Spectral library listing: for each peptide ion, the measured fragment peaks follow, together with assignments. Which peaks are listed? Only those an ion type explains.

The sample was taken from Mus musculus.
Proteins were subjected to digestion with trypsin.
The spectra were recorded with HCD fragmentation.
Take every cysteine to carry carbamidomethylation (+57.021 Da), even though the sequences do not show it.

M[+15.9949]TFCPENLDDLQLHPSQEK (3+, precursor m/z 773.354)
(120.08, 100)(immonium F) (588.30, 76)(y5) (249.09, 49)(b2) (881.94, 38)(y15(2+)) (725.36, 22)(y6) (396.16, 20)(b3) (133.04, 16)(immonium C(cam)) (110.07, 16)(immonium H)
(1309.64, 16)(y11) (221.10, 15)(a2) (341.15, 13)(int PEN) (838.44, 13)(y7) (129.10, 12)(y1-H2O) (147.11, 11)(y1) (227.10, 10)(int PE) (1194.61, 10)(y10)
(961.95, 10)(y16(2+)) (966.50, 9)(y8) (491.25, 9)(y4) (949.47, 9)(y8-NH3) (684.28, 8)(int PENLDD) (249.12, 8)(int TF) (1079.59, 8)(y9) (378.15, 8)(b3-H2O)
(308.11, 8)(int FC) (199.11, 8)(int PE-CO) (873.43, 8)(y15-NH3(2+)) (569.26, 7)(int PENLD) (707.35, 7)(y6-H2O) (231.08, 7)(b2-H2O) (130.09, 7)(y1-NH3) (387.13, 7)(int CPE)
(231.11, 6)(int TF-H2O) (235.12, 6)(int HP) (101.07, 6)(immonium Q) (102.06, 6)(immonium E) (556.19, 6)(b4) (1536.77, 6)(y13)
Est. probability: 99%

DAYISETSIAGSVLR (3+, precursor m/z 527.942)
(602.36, 100)(y6) (531.33, 89)(y5) (136.08, 76)(immonium Y) (159.08, 32)(a2) (350.13, 30)(b3) (187.07, 18)(b2) (175.12, 16)(y1) (715.45, 15)(y7)
(474.30, 15)(y4) (802.48, 14)(y8) (1119.60, 12)(y11) (249.16, 11)(int YI-CO) (217.08, 9)(int SE) (903.53, 9)(y9) (173.13, 9)(int IS-CO) (463.22, 8)(b4)
(288.20, 7)(y2) (271.18, 7)(y2-NH3) (387.27, 6)(y3) (189.09, 5)(int TS) (300.12, 5)(int SET-H2O) (201.12, 5)(int IS) (550.25, 5)(b5) (277.15, 4)(int YI)
(532.24, 4)(b5-H2O) (849.36, 4)(b8-H2O) (513.31, 4)(y5-H2O) (661.28, 4)(b6-H2O) (318.13, 4)(int SET) (102.05, 4)(immonium E) (292.68, 4)(y6-H2O(2+)) (584.35, 4)(y6-H2O)
(226.12, 3)(int GSV-H2O) (1032.57, 3)(y10) (762.33, 3)(b7-H2O) (129.07, 3)(int AG) (171.08, 3)(int TS-H2O) (157.13, 3)(int IA-CO) (244.13, 2)(int GSV) (435.22, 2)(a4)
(185.13, 2)(int IA) (679.29, 2)(b6) (1101.59, 2)(y11-H2O) (158.09, 2)(y1-NH3) (257.16, 2)(y5-H2O(2+))
Est. probability: 99%

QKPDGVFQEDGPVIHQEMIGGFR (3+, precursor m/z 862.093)
(239.15, 100)(b2-H2O) (240.13, 73)(b2-NH3) (1074.51, 65)(y9) (1164.56, 62)(y21(2+)) (937.46, 41)(y8) (720.88, 39)(y13(2+)) (110.07, 35)(immonium H) (856.42, 34)(p-NH3(3+))
(980.47, 31)(y17(2+)) (1440.74, 30)(y13) (341.18, 29)(int KPD) (809.40, 29)(y7) (369.18, 29)(int PDGV) (120.08, 26)(b2-H2O(2+)) (537.76, 24)(y9(2+)) (1187.60, 24)(y10)
(175.12, 23)(y1) (436.23, 23)(y4) (270.11, 20)(int PDG) (101.07, 16)(a1) (680.36, 15)(y6) (1058.52, 15)(y19(2+)) (856.09, 14)(p-H2O(3+)) (452.21, 13)(b4-NH3)
(608.30, 13)(b6-NH3) (898.43, 12)(y16-NH3(2+)) (1555.77, 11)(y14) (213.09, 11)(int PD) (276.13, 10)(int FQ) (1383.73, 10)(y12) (906.94, 10)(y16(2+)) (549.32, 10)(y5)
(594.30, 9)(y10(2+)) (1155.55, 9)(y21-H2O(2+)) (516.25, 9)(int PDGVF) (842.91, 9)(y15(2+)) (1184.52, 9)(b11-NH3) (1127.50, 8)(b10-NH3) (819.41, 8)(y22(3+)) (155.08, 8)(int GP)
(1116.03, 8)(y20(2+)) (776.71, 8)(y21(3+)) (254.15, 8)(int GPV) (644.30, 7)(int PDGVFQ)
Est. probability: 99%

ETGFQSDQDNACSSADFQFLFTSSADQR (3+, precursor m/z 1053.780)
(911.42, 100)(y8) (764.35, 72)(y7) (120.08, 71)(immonium F) (303.18, 69)(y2) (1024.50, 53)(y9) (1171.57, 46)(y10) (663.30, 44)(y6) (576.27, 21)(y5)
(276.13, 21)(int FQ) (1299.63, 17)(y11) (1193.47, 14)(b11) (563.24, 14)(b5) (418.20, 14)(y3) (361.13, 13)(int SSAD) (1175.46, 12)(b11-H2O) (489.24, 11)(y4)
(101.07, 11)(immonium Q) (175.12, 11)(y1) (417.18, 10)(b4-H2O) (133.04, 9)(immonium C(cam)) (233.16, 9)(int FL-CO) (1561.73, 9)(y13) (545.23, 8)(b5-H2O) (235.11, 8)(int DF-CO)
(391.16, 8)(int DFQ) (1446.70, 7)(y12) (274.10, 7)(int SAD) (263.10, 7)(int DF) (1122.43, 7)(b10) (261.16, 7)(int FL) (1008.39, 7)(b9) (1354.50, 6)(b12 isotope)
(407.19, 6)(a4) (632.27, 6)(b6-H2O) (1353.50, 5)(b12) (288.12, 5)(b3) (286.15, 5)(y2-NH3) (434.20, 5)(int TGFQ) (1336.48, 5)(b12-NH3) (1282.61, 4)(y11-NH3)
(248.14, 4)(int FQ-CO) (650.28, 4)(b6) (331.12, 4)(int QSD) (435.19, 4)(b4) (423.20, 4)(int FQF) (765.30, 4)(b7)
Est. probability: 99%

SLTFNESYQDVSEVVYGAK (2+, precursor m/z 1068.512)
(438.23, 100)(y4) (201.12, 68)(b2) (284.16, 66)(b3-H2O) (173.13, 65)(a2) (537.30, 64)(y5) (275.17, 61)(y3) (852.44, 58)(y8) (302.17, 55)(b3)
(1066.54, 39)(y10) (1444.69, 39)(y13) (120.08, 36)(immonium F) (244.09, 36)(int NE) (1194.60, 35)(y11) (636.37, 31)(y6) (221.13, 30)(int TF-CO) (951.51, 29)(y9)
(147.11, 29)(y1) (1357.66, 28)(y12) (431.23, 26)(b4-H2O) (249.12, 25)(int TF) (262.12, 24)(int FN) (363.17, 20)(int TFN) (391.16, 20)(int FNE) (1178.58, 20)(y11-NH3 isotope)
(692.32, 19)(b6) (765.41, 17)(y7) (1177.58, 16)(y11-NH3) (129.10, 15)(y1-H2O) (313.11, 15)(int NES-H2O) (331.12, 14)(int NES) (546.25, 14)(b5-NH3) (492.21, 14)(int TFNE)
(218.15, 13)(y2) (136.08, 12)(immonium Y) (415.22, 11)(int VSEV) (1573.73, 10)(y14) (674.32, 10)(b6-H2O) (675.29, 9)(b6-NH3) (130.09, 9)(y1-NH3) (226.08, 9)(int NE-H2O)
(1687.78, 8)(y15) (316.15, 8)(int VSE)
Est. probability: 99%